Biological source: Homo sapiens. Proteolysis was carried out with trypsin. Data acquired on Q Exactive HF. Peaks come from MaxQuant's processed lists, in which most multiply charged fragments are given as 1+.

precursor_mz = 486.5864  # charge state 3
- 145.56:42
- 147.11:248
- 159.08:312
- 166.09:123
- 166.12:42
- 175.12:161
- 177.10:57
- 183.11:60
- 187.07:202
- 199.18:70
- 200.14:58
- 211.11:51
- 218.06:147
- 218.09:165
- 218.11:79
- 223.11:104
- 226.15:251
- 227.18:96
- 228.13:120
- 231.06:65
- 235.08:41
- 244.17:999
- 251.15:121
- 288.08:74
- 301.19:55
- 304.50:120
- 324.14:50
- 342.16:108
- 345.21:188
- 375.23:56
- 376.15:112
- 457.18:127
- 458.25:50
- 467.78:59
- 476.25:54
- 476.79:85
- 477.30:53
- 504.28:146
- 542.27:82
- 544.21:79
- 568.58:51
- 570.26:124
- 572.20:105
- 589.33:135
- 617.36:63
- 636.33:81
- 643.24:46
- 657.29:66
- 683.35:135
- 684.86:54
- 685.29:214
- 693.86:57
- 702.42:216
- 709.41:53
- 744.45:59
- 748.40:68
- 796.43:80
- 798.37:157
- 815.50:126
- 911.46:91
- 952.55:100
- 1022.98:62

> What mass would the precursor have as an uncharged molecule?
1456.737 Da, where the mass equals 3 times (m/z − 1.00728).

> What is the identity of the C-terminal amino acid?
K (lysine).

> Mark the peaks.
147.11	y1
159.08	a2
187.07	b2
199.18	internal-LL-CO
226.15	y2-H2O
227.18	internal-LL
231.06	internal-DD
244.17	y2
251.15	internal-HL
288.08	internal-DDG
342.16	internal-GFH
345.21	y3
457.18	internal-DGFH
458.25	y4-H2O
467.78	y8-H2O^2
476.25	y4
476.79	y8^2
589.33	y5
636.33	y11^2
643.24	b6
684.86	y12-H2O^2
693.86	y12^2
702.42	y6
815.50	y7
952.55	y8

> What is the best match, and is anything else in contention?
ADDGFHLLLMTPK [confident]

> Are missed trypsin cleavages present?
No missed sites.